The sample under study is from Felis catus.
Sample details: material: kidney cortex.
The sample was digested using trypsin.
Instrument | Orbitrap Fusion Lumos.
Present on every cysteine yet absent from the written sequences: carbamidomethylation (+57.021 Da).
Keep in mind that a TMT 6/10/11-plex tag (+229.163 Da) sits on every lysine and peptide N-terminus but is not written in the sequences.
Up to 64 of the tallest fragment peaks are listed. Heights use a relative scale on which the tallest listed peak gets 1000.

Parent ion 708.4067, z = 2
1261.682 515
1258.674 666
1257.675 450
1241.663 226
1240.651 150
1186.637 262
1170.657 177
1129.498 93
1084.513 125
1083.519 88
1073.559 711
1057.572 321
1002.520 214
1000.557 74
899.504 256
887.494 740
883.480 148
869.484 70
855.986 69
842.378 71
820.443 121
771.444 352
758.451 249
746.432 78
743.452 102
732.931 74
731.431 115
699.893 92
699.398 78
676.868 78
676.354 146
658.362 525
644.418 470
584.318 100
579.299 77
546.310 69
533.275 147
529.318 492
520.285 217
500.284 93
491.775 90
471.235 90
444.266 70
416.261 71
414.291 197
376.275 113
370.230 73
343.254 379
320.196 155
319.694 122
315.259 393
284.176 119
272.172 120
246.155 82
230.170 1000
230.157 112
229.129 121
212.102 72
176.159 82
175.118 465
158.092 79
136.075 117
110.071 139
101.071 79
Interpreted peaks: {"175.118": "y_1", "246.155": "y_2", "416.261": "y_4", "758.451": "y_7", "887.494": "y_8", "1002.520": "y_9", "1073.559": "y_10", "343.254": "b_1", "414.291": "b_2", "529.318": "b_3", "658.362": "b_4", "771.444": "b_5", "899.504": "b_6", "1000.557": "b_7", "1057.572": "b_8", "1170.657": "b_9", "158.092": "y_1-NH3", "229.129": "y_2-NH3", "500.284": "y_5-NH3", "869.484": "y_8-H2O", "315.259": "a_1", "743.452": "a_5", "699.398": "parent-H2O++", "699.893": "parent-NH3++", "101.071": "Q immonium", "230.170": "tag ion"}
Likeliest peptide: IADEIQTGLAR - 0.99
Modifications: only the fixed ones
Elemental formula: C58[13C]4H107N16[15N]O20
Mass error: +0.4 ppm
Bond coverage: 10 of 10
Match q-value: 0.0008
From protein: Ornithine aminotransferase (OAT, A0ABI7WPD1)
Organism: Felis catus